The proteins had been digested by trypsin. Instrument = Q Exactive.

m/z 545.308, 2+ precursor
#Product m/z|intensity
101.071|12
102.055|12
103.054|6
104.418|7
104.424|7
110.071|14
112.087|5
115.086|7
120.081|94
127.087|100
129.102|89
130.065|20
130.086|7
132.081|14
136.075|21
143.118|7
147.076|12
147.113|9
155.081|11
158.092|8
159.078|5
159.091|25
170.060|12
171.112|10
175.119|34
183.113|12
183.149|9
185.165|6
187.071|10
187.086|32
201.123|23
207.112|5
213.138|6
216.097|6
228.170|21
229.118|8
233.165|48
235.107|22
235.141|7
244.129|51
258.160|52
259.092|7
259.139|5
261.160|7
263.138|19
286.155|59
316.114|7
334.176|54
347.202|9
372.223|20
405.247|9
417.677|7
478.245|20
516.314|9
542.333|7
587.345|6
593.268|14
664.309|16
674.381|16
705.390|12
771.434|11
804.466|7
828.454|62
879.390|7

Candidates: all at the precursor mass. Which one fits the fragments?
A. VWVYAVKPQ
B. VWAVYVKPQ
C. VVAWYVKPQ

VWVYAVKPQ, listed as A. Matching the b and y ions to the spectrum gives 7 for A, 5 for B and 3 for C.

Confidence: almost certain
Fragment assignments: 101.071 imm(Q) | 136.075 imm(Y) | 147.076 y1 | 159.091 imm(W) | 244.129 y2 | 258.160 a2 | 286.155 b2 | 334.176 internal-VYA | 372.223 y3 | 542.333 y5 | 705.390 y6 | 804.466 y7